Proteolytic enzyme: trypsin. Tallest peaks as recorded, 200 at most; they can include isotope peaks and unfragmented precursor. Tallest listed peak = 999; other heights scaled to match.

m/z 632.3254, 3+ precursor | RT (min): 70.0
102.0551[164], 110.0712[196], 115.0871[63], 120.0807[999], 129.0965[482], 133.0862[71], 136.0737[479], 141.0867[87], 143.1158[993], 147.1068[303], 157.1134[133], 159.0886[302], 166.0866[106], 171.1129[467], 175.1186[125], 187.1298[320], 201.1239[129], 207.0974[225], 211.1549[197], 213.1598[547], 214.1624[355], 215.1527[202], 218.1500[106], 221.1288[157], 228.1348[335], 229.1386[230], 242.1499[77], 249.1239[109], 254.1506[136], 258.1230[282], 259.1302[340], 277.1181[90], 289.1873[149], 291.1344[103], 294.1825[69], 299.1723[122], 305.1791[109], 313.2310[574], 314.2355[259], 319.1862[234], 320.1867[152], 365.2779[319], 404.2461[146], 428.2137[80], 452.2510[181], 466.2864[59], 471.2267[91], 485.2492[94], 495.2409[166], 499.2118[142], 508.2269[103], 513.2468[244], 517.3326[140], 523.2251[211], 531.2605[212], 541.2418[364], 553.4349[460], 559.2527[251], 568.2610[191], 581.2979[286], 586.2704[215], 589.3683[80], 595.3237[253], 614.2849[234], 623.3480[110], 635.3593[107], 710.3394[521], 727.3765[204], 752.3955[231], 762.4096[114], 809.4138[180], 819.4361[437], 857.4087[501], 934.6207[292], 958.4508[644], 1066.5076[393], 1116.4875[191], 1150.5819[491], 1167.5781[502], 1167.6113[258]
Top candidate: GLGIAWEPLTFEEYAAK - 0.99
Formula: C90H131N19O26 | Calculated monoisotopic mass: 1893.9513 Da | Intensity explained: 34% | Cleavages seen: 10 of 16 | Observed mass: 1893.954 Da
Marked peaks: E immonium at 102.0551 | F immonium at 120.0807 | Y immonium at 136.0737 | a2+ at 143.1158 | b2+ at 171.1129 | y2-NH3+ at 201.1239 | y2+ at 218.1500 | b3+ at 228.1348 | internal GIA at 242.1499 | y3+ at 289.1873 | y4+ at 452.2510 | y5+ at 581.2979 | y6+ at 710.3394 | b7+ at 727.3765 | y7+ at 857.4087 | y8+ at 958.4508 | y10-H2O+ at 1150.5819 | b11-H2O+ at 1167.6113